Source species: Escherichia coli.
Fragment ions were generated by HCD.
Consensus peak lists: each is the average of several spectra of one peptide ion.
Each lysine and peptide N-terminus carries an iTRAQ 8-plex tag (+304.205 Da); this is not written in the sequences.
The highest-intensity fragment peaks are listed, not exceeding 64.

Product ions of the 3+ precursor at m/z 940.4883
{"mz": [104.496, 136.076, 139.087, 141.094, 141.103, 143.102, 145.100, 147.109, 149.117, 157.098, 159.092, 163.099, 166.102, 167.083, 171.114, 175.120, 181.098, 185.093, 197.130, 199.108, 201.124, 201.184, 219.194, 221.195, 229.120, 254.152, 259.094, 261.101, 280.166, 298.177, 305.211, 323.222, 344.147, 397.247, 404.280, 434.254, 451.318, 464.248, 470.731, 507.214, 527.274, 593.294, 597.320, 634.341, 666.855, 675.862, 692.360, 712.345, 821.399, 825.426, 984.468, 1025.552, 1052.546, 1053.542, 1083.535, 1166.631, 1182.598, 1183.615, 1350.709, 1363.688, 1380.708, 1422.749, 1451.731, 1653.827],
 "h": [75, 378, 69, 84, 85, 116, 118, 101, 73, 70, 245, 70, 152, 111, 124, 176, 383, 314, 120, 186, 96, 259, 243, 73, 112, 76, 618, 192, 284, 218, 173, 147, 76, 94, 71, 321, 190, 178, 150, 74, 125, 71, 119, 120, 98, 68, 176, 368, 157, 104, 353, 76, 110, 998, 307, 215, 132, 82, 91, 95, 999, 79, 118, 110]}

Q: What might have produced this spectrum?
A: EYDLDLITTAPTVVYEVETTSR [99%]

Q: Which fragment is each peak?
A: 136.076 (Imm-Y) | 171.114 (internal PT-CO) | 175.120 (y_1) | 181.098 (internal PT-H2O) | 199.108 (internal PT) | 201.124 (internal TV) | 229.120 (internal DL) | 280.166 (internal PTV-H2O) | 298.177 (internal PTV) | 305.211 (intact tag) | 344.147 (internal DLD) | 397.247 (internal PTVV) | 434.254 (b_1) | 464.248 (y_4) | 507.214 (internal YDLD) | 593.294 (y_5) | 597.320 (b_2) | 692.360 (y_6) | 712.345 (b_3) | 821.399 (y_7) | 825.426 (b_4) | 984.468 (y_8) | 1025.552 (a_6) | 1053.542 (b_6) | 1083.535 (y_9) | 1166.631 (b_7) | 1182.598 (y_10) | 1183.615 (y_10 M+1) | 1350.709 (b_9-H2O) | 1363.688 (y_12-NH3) | 1380.708 (y_12) | 1451.731 (y_13) | 1653.827 (y_15)

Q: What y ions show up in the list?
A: y1, y4, y5, y6, y7, y8, y9, y10, y12, y13 and y15.